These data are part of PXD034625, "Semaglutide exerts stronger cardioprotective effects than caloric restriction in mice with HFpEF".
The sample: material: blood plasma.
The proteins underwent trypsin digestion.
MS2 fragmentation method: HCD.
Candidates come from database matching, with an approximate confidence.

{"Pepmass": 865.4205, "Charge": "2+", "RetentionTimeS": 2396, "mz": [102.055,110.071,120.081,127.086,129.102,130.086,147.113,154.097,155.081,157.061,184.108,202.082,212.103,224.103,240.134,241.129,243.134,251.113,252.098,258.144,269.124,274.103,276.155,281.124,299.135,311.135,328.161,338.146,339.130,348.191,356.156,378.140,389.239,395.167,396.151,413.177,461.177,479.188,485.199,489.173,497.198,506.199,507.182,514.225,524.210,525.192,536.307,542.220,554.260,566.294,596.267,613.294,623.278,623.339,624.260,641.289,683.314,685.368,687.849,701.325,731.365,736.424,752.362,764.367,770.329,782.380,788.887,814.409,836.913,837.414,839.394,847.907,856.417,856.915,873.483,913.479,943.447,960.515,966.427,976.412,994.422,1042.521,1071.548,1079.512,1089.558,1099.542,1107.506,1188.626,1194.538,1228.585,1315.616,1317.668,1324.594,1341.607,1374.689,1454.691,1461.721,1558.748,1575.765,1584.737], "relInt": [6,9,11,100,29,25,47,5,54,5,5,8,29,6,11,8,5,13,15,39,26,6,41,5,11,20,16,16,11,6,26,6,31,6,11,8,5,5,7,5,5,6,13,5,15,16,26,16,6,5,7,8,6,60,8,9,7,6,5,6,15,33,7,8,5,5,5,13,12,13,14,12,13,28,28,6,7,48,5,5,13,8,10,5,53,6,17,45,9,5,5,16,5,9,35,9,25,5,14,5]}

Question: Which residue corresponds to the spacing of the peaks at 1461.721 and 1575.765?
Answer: Observed difference: 114.044. Matching residue: asparagine (N). Residue mass: 114.043.

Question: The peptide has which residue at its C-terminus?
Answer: K = lysine.

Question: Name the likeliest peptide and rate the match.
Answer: GPNSGEVESHLSFLEK [99%]

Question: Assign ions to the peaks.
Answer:
immonium E	102.055
immonium H	110.071
immonium F	120.081
a2	127.086
y1-H2O	129.102
y1-NH3	130.086
y1	147.113
b2	155.081
PN-CO internal	184.108
NS internal	202.082
PN internal	212.103
a3	241.129
LE internal	243.134
b3-H2O	251.113
b3-NH3	252.098
y2-H2O	258.144
b3	269.124
SGE internal	274.103
y2	276.155
PNS-H2O internal	281.124
PNS internal	299.135
a4	328.161
b4-H2O	338.146
b4-NH3	339.130
LSF internal	348.191
b4	356.156
y3	389.239
b5-H2O	395.167
b5-NH3	396.151
b5	413.177
PNSGE internal	485.199
a6	514.225
b6-H2O	524.210
b6-NH3	525.192
y4	536.307
b6	542.220
b11²⁺	554.260
a7	613.294
b7-H2O	623.278
y5	623.339
b7-NH3	624.260
b7	641.289
y12²⁺	687.849
y13²⁺	731.365
y6	736.424
b8	770.329
y15²⁺	836.913
y15²⁺ 13C	837.414
p-H2O²⁺	856.417
p-NH3²⁺	856.915
y7	873.483
y8	960.515
a10	966.427
b10-H2O	976.412
b10	994.422
y9-H2O	1071.548
a11	1079.512
y9	1089.558
b11	1107.506
y10	1188.626
b12	1194.538
y11	1317.668
b13	1341.607
y12	1374.689
b14	1454.691
y13	1461.721
y14-NH3	1558.748
y14	1575.765

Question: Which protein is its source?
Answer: Apolipoprotein A-IV (Apoa4, P06728), residues 330 to 345.

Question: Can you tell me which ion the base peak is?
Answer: m/z 127.086 represents a2, namely the first 2 residues (GP), charge 1+, minus CO.